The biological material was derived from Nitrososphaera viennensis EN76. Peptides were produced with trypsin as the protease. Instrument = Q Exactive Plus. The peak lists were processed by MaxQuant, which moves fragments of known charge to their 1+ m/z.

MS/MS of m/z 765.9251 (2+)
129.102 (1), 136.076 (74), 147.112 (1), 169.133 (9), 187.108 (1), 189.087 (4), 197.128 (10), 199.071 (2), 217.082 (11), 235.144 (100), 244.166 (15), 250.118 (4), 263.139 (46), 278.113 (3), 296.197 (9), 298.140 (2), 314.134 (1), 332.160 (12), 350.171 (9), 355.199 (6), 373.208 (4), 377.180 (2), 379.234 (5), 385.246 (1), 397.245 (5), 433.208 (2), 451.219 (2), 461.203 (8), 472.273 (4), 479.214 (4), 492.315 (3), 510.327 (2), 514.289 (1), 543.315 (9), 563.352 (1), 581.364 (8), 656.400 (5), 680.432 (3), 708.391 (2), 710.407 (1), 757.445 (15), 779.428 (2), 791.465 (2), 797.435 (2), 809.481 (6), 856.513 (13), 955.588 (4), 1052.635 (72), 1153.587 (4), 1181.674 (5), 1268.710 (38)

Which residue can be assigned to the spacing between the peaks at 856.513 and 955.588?
That is a gap of 99.075, so it matches valine (V) (residue mass 99.068).

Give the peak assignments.
y1 = 147.112, y2 = 244.166, y3 = 373.208, y4 = 472.273, y5 = 543.315, y6 = 656.400, y7 = 757.445, y8 = 856.513, y9 = 955.588, y10 = 1052.635, y11 = 1181.674, y12 = 1268.710, b2 = 263.139, b3 = 350.171, b4 = 479.214, y1-H2O = 129.102, y3-H2O = 355.199, b3-H2O = 332.160, b4-H2O = 461.203, a2 = 235.144, a4 = 451.219, int(PV-CO) = 169.133, int(VS) = 187.108, int(SE-CO) = 189.087, int(PV) = 197.128, int(SE-H2O) = 199.071, int(SE) = 217.082, int(PVV) = 296.197, int(SEP) = 314.134, int(VTIA) = 385.246, int(PVVT) = 397.245, int(PVVTI) = 510.327, int(PVVTIA) = 581.364, imm. Y = 136.076

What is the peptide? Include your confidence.
YVSEPVVTIAVEPK
Est. probability: 99%
Also possible: -